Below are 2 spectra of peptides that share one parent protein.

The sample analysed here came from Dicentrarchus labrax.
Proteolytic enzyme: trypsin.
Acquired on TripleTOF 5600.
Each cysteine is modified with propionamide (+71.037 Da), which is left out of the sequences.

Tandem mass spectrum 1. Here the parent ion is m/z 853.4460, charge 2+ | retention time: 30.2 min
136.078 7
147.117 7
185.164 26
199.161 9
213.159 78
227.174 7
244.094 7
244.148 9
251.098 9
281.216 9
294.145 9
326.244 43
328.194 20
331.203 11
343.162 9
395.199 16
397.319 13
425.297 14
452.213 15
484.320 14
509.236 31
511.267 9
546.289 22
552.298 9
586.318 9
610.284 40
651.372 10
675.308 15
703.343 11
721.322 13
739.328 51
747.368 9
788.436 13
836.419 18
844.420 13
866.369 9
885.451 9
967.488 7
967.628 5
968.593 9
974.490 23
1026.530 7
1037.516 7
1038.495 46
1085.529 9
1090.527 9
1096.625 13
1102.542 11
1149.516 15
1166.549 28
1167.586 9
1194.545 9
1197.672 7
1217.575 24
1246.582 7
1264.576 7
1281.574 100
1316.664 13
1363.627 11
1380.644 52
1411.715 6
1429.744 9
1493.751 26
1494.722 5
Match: VLLVDQWIETGGTM[Oxidation]K
Estimated confidence: 99%
Ion assignments: 294.145 y2, 395.199 y3, 452.213 y4, 509.236 y5, 610.284 y6, 739.328 y7, 1038.495 y9, 1166.549 y10, 1281.574 y11, 1380.644 y12, 1493.751 y13, 747.368 y13^2, 213.159 b2, 326.244 b3, 1197.672 b10, 546.289 y6-CH4SO, 721.322 y7-H2O, 974.490 y9-CH4SO, 1149.516 y10-NH3, 1217.575 y11-CH4SO, 1363.627 y12-NH3, 651.372 b6-NH3, 185.164 a2, 227.174 internal-LL, 244.094 internal-DQ, 343.162 internal-VDQ

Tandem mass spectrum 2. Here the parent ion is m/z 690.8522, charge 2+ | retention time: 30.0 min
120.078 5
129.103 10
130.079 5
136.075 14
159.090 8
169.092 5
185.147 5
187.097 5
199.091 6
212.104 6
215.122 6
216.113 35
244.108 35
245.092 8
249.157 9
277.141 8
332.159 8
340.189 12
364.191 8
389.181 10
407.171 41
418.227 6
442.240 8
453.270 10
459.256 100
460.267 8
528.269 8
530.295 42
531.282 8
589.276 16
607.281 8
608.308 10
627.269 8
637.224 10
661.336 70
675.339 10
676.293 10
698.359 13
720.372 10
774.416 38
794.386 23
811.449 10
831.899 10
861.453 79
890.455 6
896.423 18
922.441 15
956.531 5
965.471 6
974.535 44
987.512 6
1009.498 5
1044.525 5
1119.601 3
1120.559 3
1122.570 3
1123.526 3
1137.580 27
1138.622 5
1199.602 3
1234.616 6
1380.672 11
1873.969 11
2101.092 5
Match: GWYLSLMAPNTK
Estimated confidence: 99%
Ion assignments: 459.256 y4, 530.295 y5, 661.336 y6, 774.416 y7, 861.453 y8, 974.535 y9, 1137.580 y10, 244.108 b2, 407.171 b3, 607.281 b5, 720.372 b6, 922.441 b8, 1234.616 b11, 129.103 y1-H2O, 956.531 y9-H2O, 1119.601 y10-H2O, 1120.559 y10-NH3, 589.276 b5-H2O, 216.113 a2, 212.104 internal-PN, 136.075 immonium Y, 159.090 immonium W

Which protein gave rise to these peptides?
adenine phosphoribosyltransferase (zgc:174895, A0A8C4IDX1).

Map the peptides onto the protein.
GWYLSLMAPNTK (13-24), VLLVDQWIETGGTMK (125-139).

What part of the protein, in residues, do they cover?
27 out of 200 residues (14%).